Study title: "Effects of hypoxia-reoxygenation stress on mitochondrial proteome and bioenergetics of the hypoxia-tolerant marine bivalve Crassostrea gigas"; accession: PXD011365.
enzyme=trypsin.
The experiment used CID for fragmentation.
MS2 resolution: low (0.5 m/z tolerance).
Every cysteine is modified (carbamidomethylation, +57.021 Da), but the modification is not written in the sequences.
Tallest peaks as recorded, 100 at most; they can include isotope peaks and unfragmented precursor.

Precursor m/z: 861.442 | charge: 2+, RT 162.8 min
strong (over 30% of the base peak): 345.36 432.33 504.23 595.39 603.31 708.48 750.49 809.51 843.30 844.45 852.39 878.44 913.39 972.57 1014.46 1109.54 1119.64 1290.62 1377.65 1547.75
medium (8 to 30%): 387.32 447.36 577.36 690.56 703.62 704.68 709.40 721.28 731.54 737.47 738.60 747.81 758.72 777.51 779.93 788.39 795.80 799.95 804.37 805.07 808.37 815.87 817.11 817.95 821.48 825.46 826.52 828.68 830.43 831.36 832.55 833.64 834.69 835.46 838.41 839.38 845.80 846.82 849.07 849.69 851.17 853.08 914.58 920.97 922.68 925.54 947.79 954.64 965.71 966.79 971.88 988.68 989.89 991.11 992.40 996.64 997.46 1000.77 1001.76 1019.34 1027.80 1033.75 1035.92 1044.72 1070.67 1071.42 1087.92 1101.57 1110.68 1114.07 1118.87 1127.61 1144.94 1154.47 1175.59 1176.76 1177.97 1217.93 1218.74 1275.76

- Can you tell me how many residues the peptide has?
  Residue count: 14.

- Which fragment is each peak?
  y3 +GIR = 345.36 | y4 +S = 432.33 | y5 +Y = 595.39 | y6 +I = 708.48 | y7 +T = 809.51 | y8 +Y = 972.57 | y9 +F = 1119.64 | y10 +V = 1218.74 | y11 +G = 1275.76 | y12++ +W = 731.54 | y13++ +F = 805.07 | b3 +[Acetyl]-AFW = 447.36 | b4 +G = 504.23 | b5 +V = 603.31 | b6 +F = 750.49 | b7 +Y = 913.39 | b8 +T = 1014.46 | b9 +I = 1127.61 | b10 +Y = 1290.62 | b11 +S = 1377.65 | b13 +GI = 1547.75 | y5-H2O = 577.36 | precursor-H2O++ = 852.39 | y6 isotope = 709.40 | b7 isotope = 914.58

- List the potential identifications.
  [Acetyl]-AFWGVFYTIYSGIR
Posterior probability: 0.99